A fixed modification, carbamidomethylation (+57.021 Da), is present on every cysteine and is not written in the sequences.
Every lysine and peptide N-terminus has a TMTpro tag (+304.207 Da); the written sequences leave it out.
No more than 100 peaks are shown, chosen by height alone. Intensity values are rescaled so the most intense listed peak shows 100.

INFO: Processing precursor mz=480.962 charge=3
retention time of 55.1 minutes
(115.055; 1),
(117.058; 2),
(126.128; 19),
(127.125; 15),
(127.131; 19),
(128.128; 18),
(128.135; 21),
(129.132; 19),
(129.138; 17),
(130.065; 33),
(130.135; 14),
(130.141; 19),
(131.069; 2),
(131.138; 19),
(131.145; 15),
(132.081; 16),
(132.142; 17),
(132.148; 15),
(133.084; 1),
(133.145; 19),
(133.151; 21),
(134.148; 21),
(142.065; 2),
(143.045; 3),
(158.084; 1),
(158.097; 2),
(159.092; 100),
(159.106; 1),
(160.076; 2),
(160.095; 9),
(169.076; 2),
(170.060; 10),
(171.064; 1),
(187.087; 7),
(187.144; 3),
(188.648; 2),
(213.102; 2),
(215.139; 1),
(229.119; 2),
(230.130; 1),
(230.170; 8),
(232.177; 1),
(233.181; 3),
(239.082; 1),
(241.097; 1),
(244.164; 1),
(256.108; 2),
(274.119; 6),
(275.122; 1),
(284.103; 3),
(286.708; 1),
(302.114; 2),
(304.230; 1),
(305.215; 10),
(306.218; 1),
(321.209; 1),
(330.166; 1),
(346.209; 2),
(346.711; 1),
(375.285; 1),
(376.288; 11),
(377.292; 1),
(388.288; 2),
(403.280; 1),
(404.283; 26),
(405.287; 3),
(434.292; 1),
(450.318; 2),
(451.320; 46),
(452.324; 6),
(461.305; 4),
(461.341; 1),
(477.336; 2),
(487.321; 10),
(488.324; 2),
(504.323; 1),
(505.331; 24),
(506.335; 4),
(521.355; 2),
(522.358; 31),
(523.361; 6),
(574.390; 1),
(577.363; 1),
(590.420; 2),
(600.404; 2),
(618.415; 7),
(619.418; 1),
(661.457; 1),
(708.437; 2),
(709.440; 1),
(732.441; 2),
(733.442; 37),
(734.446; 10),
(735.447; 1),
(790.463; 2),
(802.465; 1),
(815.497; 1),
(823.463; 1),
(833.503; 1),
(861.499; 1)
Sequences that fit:
1. VTLDWAK	99%
Modifications: only the fixed ones | Bond coverage: 6 of 6 | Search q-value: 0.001 | From protein: Nucleolin (NCL, P19338) | Location: 640-646 | Species: Homo sapiens | Observed mass: 1439.864 Da | Stretches of unproven order: none
What each peak is: 126.128 (reporter ion); 127.125 (reporter ion); 127.131 (reporter ion); 128.128 (reporter ion); 128.135 (reporter ion); 129.132 (reporter ion); 129.138 (reporter ion); 130.135 (reporter ion); 130.141 (reporter ion); 131.138 (reporter ion); 131.145 (reporter ion); 132.142 (reporter ion); 132.148 (reporter ion); 133.145 (reporter ion); 133.151 (reporter ion); 134.148 (reporter ion); 159.092 (immonium W); 160.095 (immonium W iso1); 187.144 (internal-TL-CO); 215.139 (internal-TL); 229.119 (internal-LD); 274.119 (internal-DW-CO); 275.122 (internal-DW-CO iso1); 302.114 (internal-DW); 305.215 (intact tag); 306.218 (intact tag iso1); 330.166 (internal-TLD); 346.209 (y3-NH3++); 346.711 (y3-NH3++ iso1); 376.288 (a1); 377.292 (a1 iso1); 404.283 (b1); 405.287 (b1 iso1); 434.292 (y1-NH3); 451.320 (y1); 452.324 (y1 iso1); 477.336 (a2); 487.321 (b2-H2O); 488.324 (b2-H2O iso1); 505.331 (b2); 506.335 (b2 iso1); 522.358 (y2); 523.361 (y2 iso1); 590.420 (a3); 600.404 (b3-H2O); 618.415 (b3); 619.418 (b3 iso1); 708.437 (y3); 709.440 (y3 iso1); 733.442 (b4); 734.446 (b4 iso1); 735.447 (b4 iso2); 823.463 (y4)

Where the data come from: Species sampled: Homo sapiens. Sample conditions: strain: HEK293; material: cells; fraction: 18. Proteins were proteolysed with trypsin. Measured on Q Exactive (HCD).